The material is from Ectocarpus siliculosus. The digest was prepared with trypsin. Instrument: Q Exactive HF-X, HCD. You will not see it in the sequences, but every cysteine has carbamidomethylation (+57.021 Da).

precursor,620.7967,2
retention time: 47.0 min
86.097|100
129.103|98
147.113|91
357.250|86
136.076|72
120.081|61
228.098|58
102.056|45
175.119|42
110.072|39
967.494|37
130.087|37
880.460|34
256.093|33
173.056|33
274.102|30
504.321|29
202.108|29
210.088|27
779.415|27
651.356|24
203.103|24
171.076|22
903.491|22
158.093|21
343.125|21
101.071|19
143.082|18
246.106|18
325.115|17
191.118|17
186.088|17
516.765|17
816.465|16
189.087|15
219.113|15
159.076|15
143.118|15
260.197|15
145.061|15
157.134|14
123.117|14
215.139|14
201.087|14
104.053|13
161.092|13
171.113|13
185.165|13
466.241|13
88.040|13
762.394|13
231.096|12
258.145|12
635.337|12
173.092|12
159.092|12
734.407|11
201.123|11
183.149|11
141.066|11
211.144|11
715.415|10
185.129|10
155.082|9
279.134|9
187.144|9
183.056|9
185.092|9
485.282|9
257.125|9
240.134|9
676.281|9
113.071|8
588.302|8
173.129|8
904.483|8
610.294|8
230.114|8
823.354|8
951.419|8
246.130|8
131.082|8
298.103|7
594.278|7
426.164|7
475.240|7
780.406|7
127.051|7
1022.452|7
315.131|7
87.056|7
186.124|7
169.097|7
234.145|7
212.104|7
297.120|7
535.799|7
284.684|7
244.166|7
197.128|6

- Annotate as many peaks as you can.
  86.10 immonium L/I; 88.04 a1; 101.07 immonium Q; 104.05 immonium M; 120.08 immonium F; 129.10 y1-18; 130.09 y1-17; 145.06 a2; 147.11 y1; 173.06 b2; 246.11 a3; 256.09 b3-18; 260.20 y2; 274.10 b3; 343.13 b4-18; 357.25 y3; 475.24 y8-18(2+); 504.32 y4; 651.36 y5; 715.42 y6-64; 762.39 y6-17; 779.42 y6; 816.47 y7-64; 880.46 y7; 903.49 y8-64; 967.49 y8

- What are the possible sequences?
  {"DGTSTQM[Oxidation]FPLK": 0.99}

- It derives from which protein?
  Proteasome subunit beta (Esi_0347_0034, D7FYM7), residues 239 to 249.

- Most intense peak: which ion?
  m/z 86.097 is immonium L/I: the immonium ion of leucine or isoleucine.

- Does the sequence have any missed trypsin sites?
  There are none.

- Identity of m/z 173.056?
  m/z 173.056 is b2: the first 2 residues (DG), charge 1+.